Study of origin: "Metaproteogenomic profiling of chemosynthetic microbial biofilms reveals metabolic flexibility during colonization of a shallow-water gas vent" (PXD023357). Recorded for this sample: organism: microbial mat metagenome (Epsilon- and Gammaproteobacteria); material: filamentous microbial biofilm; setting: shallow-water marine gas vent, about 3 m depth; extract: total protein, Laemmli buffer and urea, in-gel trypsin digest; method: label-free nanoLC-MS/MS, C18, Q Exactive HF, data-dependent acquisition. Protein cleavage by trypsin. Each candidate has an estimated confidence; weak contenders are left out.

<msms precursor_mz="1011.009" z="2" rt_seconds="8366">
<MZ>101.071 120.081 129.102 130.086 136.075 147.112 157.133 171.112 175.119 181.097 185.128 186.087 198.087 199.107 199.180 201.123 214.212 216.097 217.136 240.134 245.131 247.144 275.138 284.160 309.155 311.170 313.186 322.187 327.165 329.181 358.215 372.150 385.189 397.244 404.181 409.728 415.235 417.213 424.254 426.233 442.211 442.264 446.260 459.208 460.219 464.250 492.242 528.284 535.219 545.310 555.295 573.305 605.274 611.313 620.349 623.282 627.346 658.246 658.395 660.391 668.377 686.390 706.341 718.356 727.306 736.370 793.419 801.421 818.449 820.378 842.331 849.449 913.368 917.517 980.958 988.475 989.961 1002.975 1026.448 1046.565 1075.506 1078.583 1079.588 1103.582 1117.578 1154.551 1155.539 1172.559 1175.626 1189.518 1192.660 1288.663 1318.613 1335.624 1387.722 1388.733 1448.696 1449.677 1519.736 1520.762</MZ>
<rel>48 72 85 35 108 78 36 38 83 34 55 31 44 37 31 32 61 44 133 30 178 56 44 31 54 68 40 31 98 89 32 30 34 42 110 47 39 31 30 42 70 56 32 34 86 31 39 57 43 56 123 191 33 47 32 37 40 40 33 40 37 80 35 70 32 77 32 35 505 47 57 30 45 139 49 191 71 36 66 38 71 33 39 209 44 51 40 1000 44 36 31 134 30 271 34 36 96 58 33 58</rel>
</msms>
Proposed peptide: MLIGSALYPSPANMEDAIK (99%)
PTMs: none
Bonds covered: 13 of 18
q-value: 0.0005
Observed mass: 2020.003 Da
Residues whose order the peaks leave open: M1-L2, P11-A12, M14-E15, D16-I18
Labelled peaks:
129.102 y1-H2O+
130.086 y1-NH3+
136.075 Y immonium
147.112 y1+
157.133 int(AL-CO)
171.112 int(IG)
185.128 int(AL)
186.087 int(AN)
198.087 int(GSA-H2O)
216.097 int(GSA)
217.136 a2+
245.131 b2+
329.181 int(IGSA)
358.215 b3+
415.235 b4+
446.260 y4+
545.310 a6+
555.295 b6-H2O+
573.305 b6+
658.246 int(PANMED)
658.395 a7+
668.377 b7-H2O+
686.390 b7+
706.341 y6+
820.378 y7+
849.449 b8+
988.475 y9+
1075.506 y10+
1154.551 y11-H2O+
1155.539 y11-NH3+
1172.559 y11+
1335.624 y12+
1448.696 y13+
1519.736 y14+